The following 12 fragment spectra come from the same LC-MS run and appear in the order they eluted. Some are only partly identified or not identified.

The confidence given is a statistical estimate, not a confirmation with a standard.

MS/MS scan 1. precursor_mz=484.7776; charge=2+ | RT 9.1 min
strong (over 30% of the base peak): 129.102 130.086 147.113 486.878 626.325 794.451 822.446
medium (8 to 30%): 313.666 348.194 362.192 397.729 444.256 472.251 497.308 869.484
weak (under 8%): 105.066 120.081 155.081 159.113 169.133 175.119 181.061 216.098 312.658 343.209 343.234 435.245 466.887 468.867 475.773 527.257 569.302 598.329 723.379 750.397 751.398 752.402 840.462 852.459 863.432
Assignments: y1 at 147.113 | y3 at 343.234 | y5 at 497.308 | y8 at 869.484 | y8^2 at 435.245 | b3 at 343.209 | b4 at 472.251 | b5 at 569.302 | b6 at 626.325 | b6^2 at 313.666 | b7 at 723.379 | b7^2 at 362.192 | b8 at 822.446 | y1-18 at 129.102 | y1-17 at 130.086 | y8-17 at 852.459 | a2 at 159.113 | a4 at 444.256 | a6 at 598.329 | a8 at 794.451 | parent-18^2 at 475.773 | int PG at 155.081
Interpretation: VSREPGPVK
Assignment confidence: 99%
Alternative assignments: none found
PTMs: none; Observed mass: 967.541 Da; Order not fixed by the main ion series: S2-R3

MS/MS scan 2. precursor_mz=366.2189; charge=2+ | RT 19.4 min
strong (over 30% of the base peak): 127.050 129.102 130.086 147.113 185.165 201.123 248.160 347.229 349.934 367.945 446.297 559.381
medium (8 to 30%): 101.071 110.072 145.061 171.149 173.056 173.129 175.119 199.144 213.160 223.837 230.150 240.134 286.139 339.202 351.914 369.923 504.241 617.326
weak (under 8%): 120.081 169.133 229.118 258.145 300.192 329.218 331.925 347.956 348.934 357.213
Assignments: y1 at 147.113 | y2 at 248.160 | y3 at 347.229 | y4 at 446.297 | y5 at 559.381 | b2 at 173.056 | b3 at 286.139 | y1-18 at 129.102 | y1-17 at 130.086 | y2-18 at 230.150 | y3-18 at 329.218 | a2 at 145.061 | a3 at 258.145 | parent-18^2 at 357.213 | int VV-28 at 171.149 | int VT-28 at 173.129 | int LV-28 at 185.165 | int VV at 199.144 | int VT at 201.123 | int LV at 213.160 | int DL at 229.118 | int VVT at 300.192
Interpretation: GDLVVTK
Assignment confidence: 98%
Alternative assignments: none found
PTMs: none; Observed mass: 730.423 Da; Order not fixed by the main ion series: G1-D2

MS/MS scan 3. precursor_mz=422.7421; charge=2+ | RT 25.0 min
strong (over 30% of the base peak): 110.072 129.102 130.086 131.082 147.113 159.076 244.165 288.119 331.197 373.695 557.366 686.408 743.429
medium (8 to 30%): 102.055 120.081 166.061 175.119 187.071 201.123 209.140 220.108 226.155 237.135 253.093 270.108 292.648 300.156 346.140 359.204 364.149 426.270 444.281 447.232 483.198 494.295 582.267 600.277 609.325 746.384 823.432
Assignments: y1 at 147.113 | y2 at 244.165 | y3 at 331.197 | y4 at 444.281 | y5 at 557.366 | y6 at 686.408 | y7 at 743.429 | b2 at 159.076 | b3 at 288.119 | y1-18 at 129.102 | y1-17 at 130.086 | y2-18 at 226.155 | y4-18 at 426.270 | b3-18 at 270.108 | a2 at 131.082 | int GE at 187.071 | int LS at 201.123 | int GEI at 300.156 | Imm-E at 102.055
Interpretation: TGEILSPK
Assignment confidence: 99%
Alternative assignments: none found
PTMs: none; Observed mass: 843.470 Da; Order not fixed by the main ion series: none

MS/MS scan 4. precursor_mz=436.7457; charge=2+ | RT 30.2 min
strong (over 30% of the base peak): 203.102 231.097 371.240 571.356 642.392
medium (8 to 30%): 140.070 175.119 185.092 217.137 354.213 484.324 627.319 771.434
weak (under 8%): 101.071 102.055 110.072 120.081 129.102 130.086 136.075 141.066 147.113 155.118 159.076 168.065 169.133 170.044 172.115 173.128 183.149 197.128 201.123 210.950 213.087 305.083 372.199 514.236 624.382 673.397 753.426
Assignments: y1 at 175.119 | y3 at 371.240 | y4 at 484.324 | y5 at 571.356 | y6 at 642.392 | y7 at 771.434 | b2 at 231.097 | y3-17 at 354.213 | y6-18 at 624.382 | y7-18 at 753.426 | b2-18 at 213.087 | a2 at 203.102 | int AS-18 at 141.066 | int AS at 159.076 | int PV-28 at 169.133 | int SL-28 at 173.128 | int PV at 197.128 | int SL at 201.123 | Imm-E at 102.055
Interpretation: TEASLPVR
Assignment confidence: 99%
Alternative assignments: none found
PTMs: none; Observed mass: 871.477 Da; Order not fixed by the main ion series: P6-V7

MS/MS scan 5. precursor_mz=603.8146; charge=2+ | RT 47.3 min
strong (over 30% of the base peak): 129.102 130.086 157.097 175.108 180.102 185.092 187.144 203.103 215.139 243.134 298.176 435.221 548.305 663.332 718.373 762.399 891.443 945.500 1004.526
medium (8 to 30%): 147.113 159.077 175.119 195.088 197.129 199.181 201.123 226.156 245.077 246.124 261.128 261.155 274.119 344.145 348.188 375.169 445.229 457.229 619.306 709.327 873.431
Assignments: y1 at 147.113 | y2 at 261.155 | y3 at 348.188 | y4 at 435.221 | y5 at 548.305 | y6 at 663.332 | y7 at 762.399 | y8 at 891.443 | y9 at 1004.526 | b2 at 203.103 | b4 at 445.229 | y1-18 at 129.102 | y1-17 at 130.086 | y8-18 at 873.431 | b2-18 at 185.092 | b3-18 at 298.176 | a2 at 175.108 | int TI-28 at 187.144 | int TI-18 at 197.129 | int IS at 201.123 | int TI at 215.139 | int IE at 243.134 | int EVD at 344.145 | int IEVD at 457.229
Interpretation: TTIEVDISSNK
Assignment confidence: 99%
Alternative assignments: none found
PTMs: none; Observed mass: 1205.615 Da; Order not fixed by the main ion series: none

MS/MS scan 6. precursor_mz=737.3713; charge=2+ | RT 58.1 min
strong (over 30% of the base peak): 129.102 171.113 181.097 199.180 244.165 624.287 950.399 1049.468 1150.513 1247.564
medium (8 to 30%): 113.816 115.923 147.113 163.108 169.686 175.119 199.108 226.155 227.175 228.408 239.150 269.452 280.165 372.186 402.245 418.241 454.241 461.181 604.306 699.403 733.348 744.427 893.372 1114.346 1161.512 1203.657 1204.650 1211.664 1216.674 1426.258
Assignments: y1 at 175.119 | y4 at 418.241 | y6 at 604.306 | y7 at 733.348 | y8 at 893.372 | y9 at 950.399 | y10 at 1049.468 | y11 at 1150.513 | y12 at 1247.564 | y12^2 at 624.287 | b2 at 227.175 | a2 at 199.180 | int PT-28 at 171.113 | int PT-18 at 181.097 | int PT at 199.108
Interpretation: LLPTVGC[+57.0215]EADAATR
Assignment confidence: 99%
Alternative assignments: none found
PTMs: carbamidomethylation on C7; Observed mass: 1472.728 Da; Order not fixed by the main ion series: A9-D10, A11-T13

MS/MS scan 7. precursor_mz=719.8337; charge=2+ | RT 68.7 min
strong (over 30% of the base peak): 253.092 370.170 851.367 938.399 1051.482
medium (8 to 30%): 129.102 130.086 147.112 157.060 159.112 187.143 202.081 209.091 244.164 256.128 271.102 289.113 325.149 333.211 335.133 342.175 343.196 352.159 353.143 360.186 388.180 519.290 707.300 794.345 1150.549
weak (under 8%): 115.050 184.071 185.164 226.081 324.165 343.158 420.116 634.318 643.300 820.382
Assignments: y1 at 147.112 | y3 at 333.211 | y4 at 519.290 | y5 at 634.318 | y6 at 794.345 | y7 at 851.367 | y8 at 938.399 | y9 at 1051.482 | y10 at 1150.549 | b2 at 115.050 | b3 at 202.081 | b4 at 289.113 | b5 at 388.180 | y1-18 at 129.102 | y1-17 at 130.086 | b3-18 at 184.071 | b4-18 at 271.102 | b5-18 at 370.170 | a5 at 360.186 | int SGC[+57.0215]D at 420.116
Interpretation: GGSSVISGC[+57.0215]DWSVK
Assignment confidence: 99%
Alternative assignments: none found
PTMs: carbamidomethylation on C9; Observed mass: 1437.653 Da; Order not fixed by the main ion series: S12-V13

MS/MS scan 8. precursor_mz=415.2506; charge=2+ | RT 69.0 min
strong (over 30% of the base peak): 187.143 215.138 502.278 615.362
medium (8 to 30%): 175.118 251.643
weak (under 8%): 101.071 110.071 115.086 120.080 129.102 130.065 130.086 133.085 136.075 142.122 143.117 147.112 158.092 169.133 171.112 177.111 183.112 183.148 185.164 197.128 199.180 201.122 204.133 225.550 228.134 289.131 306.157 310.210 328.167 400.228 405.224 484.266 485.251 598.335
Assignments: y1 at 175.118 | y2 at 306.157 | y3 at 405.224 | y4 at 502.278 | y4^2 at 251.643 | y5 at 615.362 | b2 at 215.138 | y1-17 at 158.092 | y2-17 at 289.131 | y4-18 at 484.266 | y4-17 at 485.251 | y5-17 at 598.335 | b2-18 at 197.128 | b3-18 at 310.210 | a2 at 187.143 | int PVM at 328.167
Interpretation: TIIPVMR
Assignment confidence: 99%
Alternative assignments: none found
PTMs: none; Observed mass: 828.487 Da; Order not fixed by the main ion series: T1-I2

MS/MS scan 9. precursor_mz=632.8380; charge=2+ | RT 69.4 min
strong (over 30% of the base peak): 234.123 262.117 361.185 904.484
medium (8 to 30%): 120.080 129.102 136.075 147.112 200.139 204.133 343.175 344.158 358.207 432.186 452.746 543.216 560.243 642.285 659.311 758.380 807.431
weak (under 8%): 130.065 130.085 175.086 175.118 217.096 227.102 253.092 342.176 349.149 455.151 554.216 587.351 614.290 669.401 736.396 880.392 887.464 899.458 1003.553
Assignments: y1 at 147.112 | y5 at 587.351 | y7 at 807.431 | y8 at 904.484 | y8^2 at 452.746 | y9 at 1003.553 | b2 at 262.117 | b3 at 361.185 | y1-18 at 129.102 | y1-17 at 130.085 | y8-17 at 887.464 | b3-18 at 343.175 | b3-17 at 344.158 | a2 at 234.123 | int NQV at 342.176 | int PGYN at 432.186 | int PGYNQ at 560.243 | int PGYNQV at 659.311 | Imm-F at 120.080 | Imm-Y at 136.075
Interpretation: NFVPGYNQVVK
Assignment confidence: 99%
Alternative assignments: none found
PTMs: none; Observed mass: 1263.661 Da; Order not fixed by the main ion series: N1-F2, G5-Y6, N7-V10
Likely co-fragmented peptide: DHSDVSNQLYANYAIGK, 3+, precursor 632.30. Ions: y2 at 204.133 | b2 at 253.092 | b4 at 455.151 | b5 at 554.216 | y7 at 736.396 | y8 at 899.458

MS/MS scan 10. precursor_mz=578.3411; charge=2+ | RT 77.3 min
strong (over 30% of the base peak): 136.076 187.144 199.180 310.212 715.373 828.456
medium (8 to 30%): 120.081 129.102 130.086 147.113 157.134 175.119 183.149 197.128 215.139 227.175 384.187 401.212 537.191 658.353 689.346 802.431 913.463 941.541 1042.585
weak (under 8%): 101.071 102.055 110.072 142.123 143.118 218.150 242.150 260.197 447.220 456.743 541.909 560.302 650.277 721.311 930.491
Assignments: y1 at 175.119 | y3 at 401.212 | y6 at 658.353 | y7 at 715.373 | y8 at 828.456 | y9 at 941.541 | y10 at 1042.585 | b2 at 215.139 | y3-17 at 384.187 | b2-18 at 197.128 | b3-18 at 310.212 | a2 at 187.144 | Imm-E at 102.055
Interpretation: ITIIGGSIPER
Assignment confidence: 99%
Alternative assignments: none found
PTMs: none; Observed mass: 1154.668 Da; Order not fixed by the main ion series: G6-I8, P9-E10
Likely co-fragmented peptide: LLQIEINDAK, 2+, precursor 578.83. Ions: y1 at 147.113 | y2 at 218.150 | b2 at 227.175 | y4 at 447.220 | y5 at 560.302 | y6 at 689.346 | y7 at 802.431 | y8 at 930.491

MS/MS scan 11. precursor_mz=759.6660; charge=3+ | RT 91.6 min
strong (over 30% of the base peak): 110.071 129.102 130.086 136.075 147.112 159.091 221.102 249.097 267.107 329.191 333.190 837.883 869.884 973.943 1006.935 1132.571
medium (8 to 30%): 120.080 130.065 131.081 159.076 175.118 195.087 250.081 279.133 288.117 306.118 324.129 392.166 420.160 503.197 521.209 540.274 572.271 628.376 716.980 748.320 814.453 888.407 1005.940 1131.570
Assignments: y1 at 147.112 | y2 at 333.190 | y8^2 at 572.271 | y13^2 at 869.884 | y16^2 at 1005.940 | b2 at 267.107 | b3 at 324.129 | y1-18 at 129.102 | y1-17 at 130.086 | y8-64^2 at 540.274 | y13-64^2 at 837.883 | y16-64^2 at 973.943 | b2-18 at 249.097 | b3-18 at 306.118 | b4-18 at 420.160 | b5-18 at 521.209 | int HG at 195.087 | Imm-H at 110.071 | Imm-Y at 136.075 | Imm-W at 159.091
Interpretation: EHGNTPGYYDGRYWTM[+15.9949]WK
Assignment confidence: 90%
Alternative assignments: none found
PTMs: oxidation on M16; Observed mass: 2275.976 Da; Order not fixed by the main ion series: E1-H2, N4-T5, P6-D10, G11-M16

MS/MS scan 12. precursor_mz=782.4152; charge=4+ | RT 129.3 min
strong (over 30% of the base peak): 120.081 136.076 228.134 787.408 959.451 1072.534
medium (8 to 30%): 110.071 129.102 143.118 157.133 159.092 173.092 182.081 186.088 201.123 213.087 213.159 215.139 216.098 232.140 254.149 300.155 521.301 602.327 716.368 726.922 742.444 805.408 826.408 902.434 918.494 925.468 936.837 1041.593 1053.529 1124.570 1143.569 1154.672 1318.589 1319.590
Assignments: y1 at 182.081 | y10 at 1318.589 | b7 at 742.444 | b10 at 1041.593 | b10^2 at 521.301 | b11 at 1154.672 | b15^2 at 726.922 | int GGA at 186.088 | int IDA at 300.155 | Imm-H at 110.071 | Imm-F at 120.081 | Imm-Y at 136.076 | y10+i at 1319.590
Interpretation: KGKDTIVIDAILGGALATASQFVNNHYFY
Assignment confidence: 60%
Alternative assignments: none found
Observed mass: 3125.632 Da
Likely co-fragmented peptide: VQLAETYLSQAALGDANADAIGR, 3+, precursor 783.07. Ions: b2 at 228.134 | y2 at 232.140 | y6 at 602.327 | y7 at 716.368 | y8 at 787.408 | b7 at 805.408 | y9 at 902.434 | b8 at 918.494 | y10 at 959.451 | y11 at 1072.534 | y12 at 1143.569

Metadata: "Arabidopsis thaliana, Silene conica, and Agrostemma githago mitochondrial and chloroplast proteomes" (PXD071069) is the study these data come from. Sample details: organism: Arabidopsis thaliana; strain: Col-0; material: purified chloroplasts from rosette leaves; time: about 9 weeks after sowing; medium: potting mix, short day (10 h light); extract: PreOmics iST lysis, S-trap tryptic digest. Enzyme: trypsin. Precursors were fragmented using HCD; instrument: Q Exactive HF.